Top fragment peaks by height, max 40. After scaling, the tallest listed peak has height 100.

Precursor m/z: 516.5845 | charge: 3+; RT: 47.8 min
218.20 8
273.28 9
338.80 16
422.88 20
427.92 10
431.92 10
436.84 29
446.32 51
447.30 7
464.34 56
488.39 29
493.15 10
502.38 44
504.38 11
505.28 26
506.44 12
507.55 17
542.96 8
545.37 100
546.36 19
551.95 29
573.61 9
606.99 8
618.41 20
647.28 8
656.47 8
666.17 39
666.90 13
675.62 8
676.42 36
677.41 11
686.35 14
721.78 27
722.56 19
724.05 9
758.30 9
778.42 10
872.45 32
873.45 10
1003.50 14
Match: TDKPEDWMVIDAK (0.99)
Modifications: none; Theoretical neutral mass: 1546.7337 Da; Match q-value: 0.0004; Order not shown by the fragments: D2-D6, I10-D11, A12-K13
Assignments:
218.20: y2
273.28: y5^2+
338.80: y6^2+
422.88: y7-H2O^2+
427.92: b7-H2O^2+
431.92: y7^2+
436.84: b7^2+
446.32: y4
447.30: y4 13C
502.38: b8^2+
542.96: b9-H2O^2+
545.37: y5
546.36: y5 13C
551.95: b9^2+
666.17: b11^2+ or y11^2+
676.42: y6
677.41: y6 13C
686.35: b6
724.05: y12^2+
872.45: b7
873.45: b7 13C
1003.50: b8

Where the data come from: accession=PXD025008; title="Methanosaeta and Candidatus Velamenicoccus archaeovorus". Experimental condition: run type: fraction series; organism: Methanosaeta and Candidatus Velamenicoccus archaeovorus (enrichment culture); material: cells; medium: methanogenic medium with limonene as carbon source; fraction: gel slice 10. The digestion used trypsin. Spectra from LTQ Orbitrap Velos, fragmentation method CID. Fragment m/z values are accurate only to about 0.5.